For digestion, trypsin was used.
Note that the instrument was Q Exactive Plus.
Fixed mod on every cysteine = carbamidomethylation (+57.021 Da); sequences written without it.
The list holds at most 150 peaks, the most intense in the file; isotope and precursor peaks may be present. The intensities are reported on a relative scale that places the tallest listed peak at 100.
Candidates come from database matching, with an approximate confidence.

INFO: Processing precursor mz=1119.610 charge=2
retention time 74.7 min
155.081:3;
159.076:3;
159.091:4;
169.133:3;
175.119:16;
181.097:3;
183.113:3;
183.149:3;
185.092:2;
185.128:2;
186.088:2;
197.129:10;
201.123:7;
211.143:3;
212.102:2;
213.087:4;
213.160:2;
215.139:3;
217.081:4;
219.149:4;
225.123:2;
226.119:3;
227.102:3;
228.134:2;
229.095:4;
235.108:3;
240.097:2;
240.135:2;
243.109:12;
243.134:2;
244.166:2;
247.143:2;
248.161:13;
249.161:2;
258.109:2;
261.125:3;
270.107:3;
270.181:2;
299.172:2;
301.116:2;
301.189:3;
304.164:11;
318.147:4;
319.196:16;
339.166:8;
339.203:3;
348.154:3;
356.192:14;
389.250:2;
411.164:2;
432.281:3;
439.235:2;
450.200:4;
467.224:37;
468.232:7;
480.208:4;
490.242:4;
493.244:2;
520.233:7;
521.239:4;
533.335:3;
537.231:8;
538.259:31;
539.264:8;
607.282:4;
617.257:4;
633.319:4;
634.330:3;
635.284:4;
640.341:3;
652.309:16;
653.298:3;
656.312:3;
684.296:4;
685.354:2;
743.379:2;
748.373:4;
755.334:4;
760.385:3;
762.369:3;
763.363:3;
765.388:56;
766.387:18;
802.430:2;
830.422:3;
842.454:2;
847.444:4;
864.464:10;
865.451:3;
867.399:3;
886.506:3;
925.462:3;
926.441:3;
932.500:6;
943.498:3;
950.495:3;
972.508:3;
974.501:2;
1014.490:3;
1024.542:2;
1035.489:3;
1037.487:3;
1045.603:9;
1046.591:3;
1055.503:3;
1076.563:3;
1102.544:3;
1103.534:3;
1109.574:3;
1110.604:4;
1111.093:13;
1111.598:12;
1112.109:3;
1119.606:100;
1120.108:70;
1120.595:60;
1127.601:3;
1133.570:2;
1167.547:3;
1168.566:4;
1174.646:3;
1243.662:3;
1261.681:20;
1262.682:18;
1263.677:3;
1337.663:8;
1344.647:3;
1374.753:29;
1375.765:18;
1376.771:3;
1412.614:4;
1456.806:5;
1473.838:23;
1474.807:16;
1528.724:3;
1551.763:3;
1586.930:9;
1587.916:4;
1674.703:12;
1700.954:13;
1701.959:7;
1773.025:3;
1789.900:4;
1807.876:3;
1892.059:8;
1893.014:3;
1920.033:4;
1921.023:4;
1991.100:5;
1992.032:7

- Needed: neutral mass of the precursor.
  In daltons, 2237.205, from (m/z − 1.00728) × 2.

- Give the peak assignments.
  248.161  y2+ +TK
319.196  y3+ +A
432.281  y4+ +I
533.335  y5+ +T
932.500  y8+ +RNE
1045.603  y9+ +I
1174.646  y10+ +E
1261.681  y11+ +S
1374.753  y12+ +I
1473.838  y13+ +V
1586.930  y14+ +L
1700.954  y15+ +N
886.506  y16++ +A
225.123  b2+ +[Gln->pyro-Glu]-QL
339.166  b3+ +N
467.224  b4+ +Q
538.259  b5+ +A
652.309  b6+ +N
765.388  b7+ +L
864.464  b8+ +V
1920.033  b17+
1991.100  b18+ +A
301.189  y3-H2O+
1243.662  y11-H2O+
1456.806  y13-NH3+
842.454  y15-NH3++
450.200  b4-NH3+
635.284  b6-NH3+
748.373  b7-NH3+
847.444  b8-NH3+
1789.900  b16-NH3+
197.129  a2+
439.235  a4+
1110.604  parent-H2O++
1111.093  parent-NH3++
1119.606  parent++
183.113  int. IS-H2O
185.128  int. IA
186.088  int. AN
201.123  int. IS
213.160  int. LV
215.139  int. TI
217.081  int. SE
228.134  int. LN
243.109  int. NQ
243.134  int. EI
299.172  int. ANL
356.192  int. LNQ
539.264  b5+ 13C
766.387  b7+ 13C
1111.598  parent-NH3++ 13C
1112.109  parent-NH3++ 13C2
1120.108  parent++ 13C
1262.682  y11+ 13C
1263.677  y11+ 13C2
1375.765  y12+ 13C
1376.771  y12+ 13C2
1701.959  y15+ 13C
1921.023  b17+ 13C

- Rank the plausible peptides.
  [Gln->pyro-Glu]-QLNQANLVISEIRNETIATK
Estimated confidence: firm

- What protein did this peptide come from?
  ATP synthase subunit b, chloroplastic (atpF, A0T0E9), residues 81 to 100.

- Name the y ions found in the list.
  y2, y3, y4, y5, y8, y9, y10, y11, y12, y13, y14, y15 and y16.

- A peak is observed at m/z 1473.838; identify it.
  m/z 1473.838, ion y13+, the last 13 residues (VISEIRNETIATK), charge 1+.

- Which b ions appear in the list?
  b2, b3, b4, b5, b6, b7, b8, b17 and b18.